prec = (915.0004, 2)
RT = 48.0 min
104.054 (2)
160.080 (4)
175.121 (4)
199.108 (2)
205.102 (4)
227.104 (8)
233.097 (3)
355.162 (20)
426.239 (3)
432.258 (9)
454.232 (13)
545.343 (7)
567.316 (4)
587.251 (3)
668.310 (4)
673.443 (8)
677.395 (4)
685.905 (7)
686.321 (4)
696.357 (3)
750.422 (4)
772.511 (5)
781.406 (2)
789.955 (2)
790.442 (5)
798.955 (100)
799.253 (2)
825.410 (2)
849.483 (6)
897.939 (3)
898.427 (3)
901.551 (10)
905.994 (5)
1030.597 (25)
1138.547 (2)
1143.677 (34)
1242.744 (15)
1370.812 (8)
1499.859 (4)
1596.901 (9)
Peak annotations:
ion	m/z
imm(M)	104.05
y1	175.12
internal TP	199.11
a2	205.10
internal PE	227.10
b2	233.10
internal PEQ	355.16
y4	432.26
internal PEQV	454.23
y5	545.34
internal PEQVI	567.32
b5	587.25
b6-18	668.31
y6	673.44
y12-17^2	677.40
y12^2	685.91
b6	686.32
internal PEQVIE	696.36
y13^2	750.42
y7	772.51
b7-18	781.41
y14-18^2	789.96
y14-17^2	790.44
y14^2	798.96
y15^2	849.48
y8	901.55
precursor-18^2	905.99
y9	1030.60
b10-18	1138.55
y10	1143.68
y11	1242.74
y12	1370.81
y13	1499.86
y14	1596.90
Assignment: MTPEQVIEEVKISGLR
Estimated probability: 99%
PTMs: none
Molecular formula: C79H137N21O26S
Error: +5.4 ppm
Backbone bonds with an ion: 13 of 15
Observed mass: 1827.986 Da
Residues the ladder does not order: S13-L15

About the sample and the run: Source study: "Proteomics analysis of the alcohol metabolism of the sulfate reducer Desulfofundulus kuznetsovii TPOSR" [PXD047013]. Species: Desulfofundulus sp. TPOSR. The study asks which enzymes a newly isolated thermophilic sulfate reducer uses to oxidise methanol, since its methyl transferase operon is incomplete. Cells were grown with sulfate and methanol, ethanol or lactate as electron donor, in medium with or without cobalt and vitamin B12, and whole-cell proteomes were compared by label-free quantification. Sample conditions: strain: TPOSR (DSM 110707); genome: GCF_011393055.1; material: cells; treatment: lactate (20 mM) as electron donor; time: mid-exponential phase. Proteins were cut into peptides with trypsin. Run on Orbitrap Exploris 480, fragmented with HCD.